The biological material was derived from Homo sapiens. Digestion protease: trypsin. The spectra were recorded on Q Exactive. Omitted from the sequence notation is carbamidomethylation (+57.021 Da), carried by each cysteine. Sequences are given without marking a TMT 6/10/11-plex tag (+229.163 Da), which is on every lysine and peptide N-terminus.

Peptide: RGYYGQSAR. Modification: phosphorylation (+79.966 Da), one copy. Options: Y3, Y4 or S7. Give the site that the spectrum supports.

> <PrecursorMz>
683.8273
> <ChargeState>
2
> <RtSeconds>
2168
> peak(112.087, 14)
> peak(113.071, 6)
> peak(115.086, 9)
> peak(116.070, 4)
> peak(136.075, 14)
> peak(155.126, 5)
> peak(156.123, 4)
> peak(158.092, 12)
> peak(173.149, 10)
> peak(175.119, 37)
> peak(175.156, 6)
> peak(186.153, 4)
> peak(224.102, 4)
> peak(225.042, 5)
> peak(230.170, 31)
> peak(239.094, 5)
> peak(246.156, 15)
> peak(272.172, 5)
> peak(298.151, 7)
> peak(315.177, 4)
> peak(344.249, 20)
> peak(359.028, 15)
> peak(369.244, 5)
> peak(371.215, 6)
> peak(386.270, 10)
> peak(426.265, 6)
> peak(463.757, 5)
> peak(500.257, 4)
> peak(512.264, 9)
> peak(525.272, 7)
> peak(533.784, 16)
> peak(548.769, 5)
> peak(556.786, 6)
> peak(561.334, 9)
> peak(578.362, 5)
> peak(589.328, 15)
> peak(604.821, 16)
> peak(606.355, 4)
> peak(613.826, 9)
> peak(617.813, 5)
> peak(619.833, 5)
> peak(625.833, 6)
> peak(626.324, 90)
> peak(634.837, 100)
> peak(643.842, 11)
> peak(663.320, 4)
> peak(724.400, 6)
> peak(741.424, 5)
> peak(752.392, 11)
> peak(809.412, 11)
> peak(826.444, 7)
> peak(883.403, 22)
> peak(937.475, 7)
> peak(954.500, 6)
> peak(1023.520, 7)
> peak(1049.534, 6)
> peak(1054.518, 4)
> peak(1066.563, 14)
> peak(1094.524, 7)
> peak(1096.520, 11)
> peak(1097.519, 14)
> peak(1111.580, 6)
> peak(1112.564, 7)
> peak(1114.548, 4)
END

Take b5 at 826.444 and b6 at 954.500: this evidence fits S7 and not Y4. The ion evidence from b3 at 606.355, b5 at 826.444 and b6 at 954.500 matches a modified S7 and not a modification on Y3. Position of the modification: S7. Written out: RGYYGQS[Phospho]AR.

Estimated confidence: 0.99
Fragment matches: parent-H3PO4 2+ 634.837, y1 175.119, tag ion 230.170, y8-H3PO4 883.403, b3-NH3 589.328, y2 246.156, immonium Y 136.075, immonium R-NH3 112.087, y1-NH3 158.092, b5-NH3 809.412, b4-NH3 752.392, b1 386.270, b7-H3PO4 2+ 512.264, b5 826.444, b7-H3PO4 1023.520, b6-NH3 937.475, b2-NH3 426.265, b6 954.500, a3 578.362, y5-H3PO4 500.257, y3-H3PO4 315.177, y6-H3PO4 663.320, b3 606.355